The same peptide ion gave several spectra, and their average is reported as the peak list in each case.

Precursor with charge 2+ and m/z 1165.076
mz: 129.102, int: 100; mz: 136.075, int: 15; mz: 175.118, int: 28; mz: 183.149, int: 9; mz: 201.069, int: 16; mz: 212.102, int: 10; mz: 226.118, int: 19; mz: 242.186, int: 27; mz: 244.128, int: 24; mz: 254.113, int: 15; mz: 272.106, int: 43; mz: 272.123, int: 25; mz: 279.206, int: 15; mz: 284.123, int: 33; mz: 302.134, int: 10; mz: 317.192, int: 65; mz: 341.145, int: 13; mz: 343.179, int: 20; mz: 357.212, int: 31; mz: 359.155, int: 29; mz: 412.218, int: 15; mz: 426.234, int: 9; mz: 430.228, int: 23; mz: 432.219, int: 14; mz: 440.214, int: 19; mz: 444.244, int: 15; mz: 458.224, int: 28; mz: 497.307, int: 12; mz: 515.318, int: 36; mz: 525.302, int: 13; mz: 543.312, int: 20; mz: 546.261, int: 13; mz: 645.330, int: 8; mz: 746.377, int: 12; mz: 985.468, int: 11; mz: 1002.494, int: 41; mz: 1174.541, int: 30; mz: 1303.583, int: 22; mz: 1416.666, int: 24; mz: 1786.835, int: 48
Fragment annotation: 175.118 y1 | 317.192 y3 | 432.219 y4 | 546.261 y5 | 645.330 y6 | 746.377 y7 | 1002.494 y9 | 1174.541 y11 | 1303.583 y12 | 1416.666 y13 | 1786.835 y17 | 242.186 b2 | 357.212 b3 | 444.244 b4 | 543.312 b5 | 985.468 y9-NH3 | 426.234 b4-H2O | 525.302 b5-H2O | 515.318 a5 | 201.069 internal PC | 244.128 internal KD | 272.106 internal PCA | 284.123 internal DSV-H2O | 302.134 internal DSV | 430.228 internal KDSV
Possible peptides:
1) LKDSVPCAVIEGDQQTVNDAAR 99%
Modifications: none
Formula: C96H161N29O36S
Calculated monoisotopic mass: 2328.1380 Da
Matched intensity: 64%
Bond coverage: 14 of 21
Protein match: Hydrogenase maturation factor HypB (hypB, P0AAN3)
Protein positions: 128-149
Species: Escherichia coli
Order not fixed by the main ion series: L1-K2, P6-V9, G12-D13

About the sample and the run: The sample was obtained from Escherichia coli. Ion dissociation was performed by HCD.